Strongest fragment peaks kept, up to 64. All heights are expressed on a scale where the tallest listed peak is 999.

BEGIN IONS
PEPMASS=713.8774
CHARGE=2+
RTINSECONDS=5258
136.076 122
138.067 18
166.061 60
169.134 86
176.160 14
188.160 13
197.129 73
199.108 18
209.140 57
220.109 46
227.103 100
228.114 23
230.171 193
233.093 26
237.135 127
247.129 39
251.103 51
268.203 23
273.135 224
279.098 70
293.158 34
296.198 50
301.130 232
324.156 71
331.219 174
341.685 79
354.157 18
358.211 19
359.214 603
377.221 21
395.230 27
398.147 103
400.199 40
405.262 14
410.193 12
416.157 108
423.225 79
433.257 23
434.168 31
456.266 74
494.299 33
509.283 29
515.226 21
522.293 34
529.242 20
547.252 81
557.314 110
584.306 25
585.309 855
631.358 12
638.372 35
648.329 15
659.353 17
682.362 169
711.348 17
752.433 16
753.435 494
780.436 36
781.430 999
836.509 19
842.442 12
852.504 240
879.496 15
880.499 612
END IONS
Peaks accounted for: 247.129 y2 +DI, 410.193 y3 +Y, 547.252 y4 +H, 842.442 y7 +PVV, 359.214 b1 +[TMT6plex]-E, 456.266 b2 +P, 585.309 b3 +E, 682.362 b4 +P, 781.430 b5 +V, 880.499 b6 +V, 509.283 b7(2+) +H, 648.329 b9(2+) +YD, 529.242 y4-H2O, 331.219 a1, 557.314 a3, 753.435 a5, 852.504 a6, 169.134 internal PV-CO, 197.129 internal PV, 199.108 internal PE-CO, 209.140 internal VH-CO, 227.103 internal PE, 237.135 internal VH, 251.103 internal YD-CO, 273.135 internal HY-CO, 279.098 internal YD, 296.198 internal PVV, 301.130 internal HY, 324.156 internal PEP, 400.199 internal VHY, 416.157 internal HYD, 423.225 internal PEPV, 433.257 internal PVVH, 515.226 internal VHYD, 522.293 internal PEPVV, 659.353 internal PEPVVH, 711.348 internal PVVHYD, 136.076 immonium Y, 230.171 cleaved tag
Top candidate: [TMT6plex]-EPEPVVHYDI 99%
Formula: C63[13C]4H100N13[15N]O20
Calculated mass: 1425.7343 Da
Precursor error: +4.2 ppm
Backbone bonds with an ion: 9 of 9
Source protein: NADH dehydrogenase [ubiquinone] 1 beta subcomplex subunit 8, mitochondrial (Ndufb8, Q9D6J5)
Position in protein: 177-186
Organism: Mus musculus
Order not fixed by the main ion series: none

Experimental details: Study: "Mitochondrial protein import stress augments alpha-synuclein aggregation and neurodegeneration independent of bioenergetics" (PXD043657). Sample from Mus musculus. Experimental condition: material: spinal cord, Triton X-100 insoluble fraction; extract: 0.5% Triton X-100 insoluble fraction. The enzyme used for digestion was trypsin. Instrument for these spectra: Orbitrap Fusion Lumos.